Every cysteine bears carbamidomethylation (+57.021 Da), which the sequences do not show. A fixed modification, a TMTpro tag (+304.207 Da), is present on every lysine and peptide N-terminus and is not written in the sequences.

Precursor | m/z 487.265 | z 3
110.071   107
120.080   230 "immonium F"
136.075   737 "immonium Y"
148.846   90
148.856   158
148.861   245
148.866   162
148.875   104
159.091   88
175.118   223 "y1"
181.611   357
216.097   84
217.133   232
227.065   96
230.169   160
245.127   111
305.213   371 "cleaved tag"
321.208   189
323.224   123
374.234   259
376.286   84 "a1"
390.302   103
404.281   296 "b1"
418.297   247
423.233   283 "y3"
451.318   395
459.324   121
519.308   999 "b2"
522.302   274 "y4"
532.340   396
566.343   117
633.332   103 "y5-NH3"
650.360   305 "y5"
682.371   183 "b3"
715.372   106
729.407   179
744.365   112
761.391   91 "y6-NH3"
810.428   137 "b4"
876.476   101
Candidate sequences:
- VDYQQVFTR | 99%
Calculated mass: 1458.7792 Da; Matched intensity: 49%; Bond coverage: 7 of 8; Protein match: U7 snRNA-associated Sm-like protein LSm11 (LSM11, P83369); Measured neutral mass: 1458.773 Da; Order not shown by the fragments: F7-T8

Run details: The sample is from Homo sapiens. The sample: material: Merkel cell carcinoma cells. Digestion of the proteins employed trypsin. MS instrument: Orbitrap Eclipse | fragmentation: HCD.